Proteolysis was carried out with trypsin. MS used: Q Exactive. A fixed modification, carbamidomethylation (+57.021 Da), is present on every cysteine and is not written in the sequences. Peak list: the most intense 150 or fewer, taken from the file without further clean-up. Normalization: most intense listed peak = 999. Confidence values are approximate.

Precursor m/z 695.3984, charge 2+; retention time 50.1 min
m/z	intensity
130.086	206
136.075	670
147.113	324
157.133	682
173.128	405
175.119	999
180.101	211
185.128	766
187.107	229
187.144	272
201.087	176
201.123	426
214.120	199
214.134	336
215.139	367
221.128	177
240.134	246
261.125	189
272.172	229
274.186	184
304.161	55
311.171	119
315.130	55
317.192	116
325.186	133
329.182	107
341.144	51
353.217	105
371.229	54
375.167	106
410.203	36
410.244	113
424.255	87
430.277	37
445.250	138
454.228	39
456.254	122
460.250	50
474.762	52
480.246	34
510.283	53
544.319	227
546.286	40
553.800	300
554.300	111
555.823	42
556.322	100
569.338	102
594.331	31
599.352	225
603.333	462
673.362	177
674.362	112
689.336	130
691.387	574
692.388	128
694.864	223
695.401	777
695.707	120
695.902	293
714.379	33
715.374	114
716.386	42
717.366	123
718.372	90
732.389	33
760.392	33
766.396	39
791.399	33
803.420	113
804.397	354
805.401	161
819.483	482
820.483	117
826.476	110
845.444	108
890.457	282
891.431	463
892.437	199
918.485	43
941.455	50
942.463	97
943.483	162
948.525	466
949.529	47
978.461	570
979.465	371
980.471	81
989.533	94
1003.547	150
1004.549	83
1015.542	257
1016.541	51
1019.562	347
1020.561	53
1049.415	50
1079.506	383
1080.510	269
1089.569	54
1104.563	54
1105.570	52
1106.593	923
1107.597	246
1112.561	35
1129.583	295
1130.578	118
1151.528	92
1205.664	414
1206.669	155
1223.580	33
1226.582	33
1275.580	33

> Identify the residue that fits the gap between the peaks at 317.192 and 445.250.
Between the peaks lies a gap of 128.058, matching glutamine (Q), for which the residue mass is 128.059.

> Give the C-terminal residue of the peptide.
Arginine, R.

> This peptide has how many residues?
13 residues in total.

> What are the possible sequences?
* AIVSAEKFVQAAR (almost certain, 99%)

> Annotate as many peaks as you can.
175.119 y1, 317.192 y3, 445.250 y4, 544.319 y5, 691.387 y6, 819.483 y7, 410.244 y7^2, 948.525 y8, 474.762 y8^2, 1019.562 y9, 510.283 y9^2, 1106.593 y10, 553.800 y10^2, 1205.664 y11, 603.333 y11^2, 185.128 b2, 371.229 b4, 1089.569 y10-NH3, 594.331 y11-H2O^2, 353.217 b4-H2O, 424.255 b5-H2O, 157.133 a2, 187.107 int(VS), 201.087 int(AE), 311.171 int(AEK-H2O), 329.182 int(AEK), 554.300 y10^2+i, 692.388 y6+i, 820.483 y7+i, 949.529 y8+i, 1020.561 y9+i, 1107.597 y10+i, 1206.669 y11+i